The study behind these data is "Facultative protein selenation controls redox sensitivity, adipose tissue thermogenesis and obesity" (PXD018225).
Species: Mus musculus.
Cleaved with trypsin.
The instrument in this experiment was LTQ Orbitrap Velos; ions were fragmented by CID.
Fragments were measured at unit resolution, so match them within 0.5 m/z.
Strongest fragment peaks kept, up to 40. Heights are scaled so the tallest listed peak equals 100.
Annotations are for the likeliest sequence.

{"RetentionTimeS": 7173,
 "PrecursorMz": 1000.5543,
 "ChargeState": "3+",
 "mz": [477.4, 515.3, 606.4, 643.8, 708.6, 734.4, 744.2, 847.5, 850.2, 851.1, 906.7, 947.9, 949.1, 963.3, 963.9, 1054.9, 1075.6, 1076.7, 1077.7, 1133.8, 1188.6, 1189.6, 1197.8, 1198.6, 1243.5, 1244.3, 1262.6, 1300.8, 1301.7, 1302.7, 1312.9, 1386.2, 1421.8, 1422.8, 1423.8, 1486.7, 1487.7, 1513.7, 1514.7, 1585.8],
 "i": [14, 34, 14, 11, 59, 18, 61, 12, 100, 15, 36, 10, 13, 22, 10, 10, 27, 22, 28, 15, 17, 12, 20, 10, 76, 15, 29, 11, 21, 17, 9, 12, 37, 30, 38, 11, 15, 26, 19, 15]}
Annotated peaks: 477.4 is y2 +TK(tmt), 606.4 is y3 +E, 734.4 is y4 +Q, 847.5 is y5 +L, 1075.6 is y6 +C(nem), 1188.6 is y7 +L, 1301.7 is y8 +I, 1513.7 is y10 +PD, 1243.5 is y16(2+), 1300.8 is y17(2+) +D, 515.3 is b3 +(tmt)-GLD, 643.8 is b7(2+), 1486.7 is b9 +EA, 744.2 is b9(2+), 850.2 is b11(2+) +PD, 906.7 is b12(2+) +I, 963.3 is b13(2+) +L, 1133.8 is b15(2+) +C(nem)L, 1197.8 is b16(2+) +Q, 1262.6 is b17(2+) +E, 1312.9 is b18(2+) +T, 708.6 is b8(2+) or y9(2+), 1076.7 is y6+i, 1189.6 is y7+i, 1302.7 is y8+i, 1514.7 is y10+i
Proposed sequence: (tmt)-GLDWVK(tmt)EEAPDILC(nem)LQETK(tmt)
Reliability: almost certain
Chemical formula: C127[13C]12H222N27[15N]3O40S; Calculated mass: 2998.6294 Da; Backbone bonds with an ion: 12 of 18; Residues the ladder does not order: G1-L2, W4-E7, E8-A9, P10-D11